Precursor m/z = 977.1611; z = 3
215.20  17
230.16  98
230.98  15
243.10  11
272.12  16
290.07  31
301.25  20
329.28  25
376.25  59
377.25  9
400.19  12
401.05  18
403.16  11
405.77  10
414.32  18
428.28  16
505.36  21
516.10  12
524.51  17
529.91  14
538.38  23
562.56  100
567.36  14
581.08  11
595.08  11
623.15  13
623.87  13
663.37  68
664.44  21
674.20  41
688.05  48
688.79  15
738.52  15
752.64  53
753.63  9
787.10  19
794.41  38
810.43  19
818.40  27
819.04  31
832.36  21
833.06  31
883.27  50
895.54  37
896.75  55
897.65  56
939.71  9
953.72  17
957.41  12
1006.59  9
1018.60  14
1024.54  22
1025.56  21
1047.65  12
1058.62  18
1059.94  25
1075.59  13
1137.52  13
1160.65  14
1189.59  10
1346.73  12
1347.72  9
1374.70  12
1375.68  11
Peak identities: 376.25 [y_1]; 505.36 [y_2]; 562.56 [y_3]; 663.37 [y_4]; 794.41 [y_5]; 895.54 [y_6]; 1024.54 [y_7]; 1137.52 [y_8]; 329.28 [b_1]; 428.28 [b_2]; 414.32 [b_5 2+]; 1075.59 [b_7]; 538.38 [b_7 2+]; 595.08 [b_8 2+]; 1374.70 [b_10]; 688.05 [b_10 2+]; 752.64 [b_11 2+]; 832.36 [b_12 2+]; 896.75 [b_13 2+]; 953.72 [b_14 2+]; 1006.59 [y_7-H2O]; 567.36 [b_3-NH3]; 1058.62 [b_7-NH3]; 301.25 [a_1]; 1047.65 [a_7]; 377.25 [y_1 isotope]; 664.44 [y_4 isotope]; 1375.68 [b_10 isotope]
Candidate: [+229.1629]-VVRNEFTLGEEC[+57.0215]ELETMTGEK[+229.1629]
ID confidence: firm, 99%
Runners-up: none close
Modified residues: a TMT 6/10/11-plex tag on the N-terminus, carbamidomethylation on C12 and a TMT 6/10/11-plex tag on K21
Molecular formula: C119[13C]8H207N29[15N]2O43S2
Matched intensity: 51%
Precursor neutral mass: 2928.461 Da

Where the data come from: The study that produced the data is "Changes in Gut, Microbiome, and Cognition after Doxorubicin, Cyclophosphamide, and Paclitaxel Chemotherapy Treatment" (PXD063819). The sample under study is from Mus musculus. Protease: trypsin. The data come from Orbitrap Eclipse. MS2 resolution: low (0.5 m/z tolerance).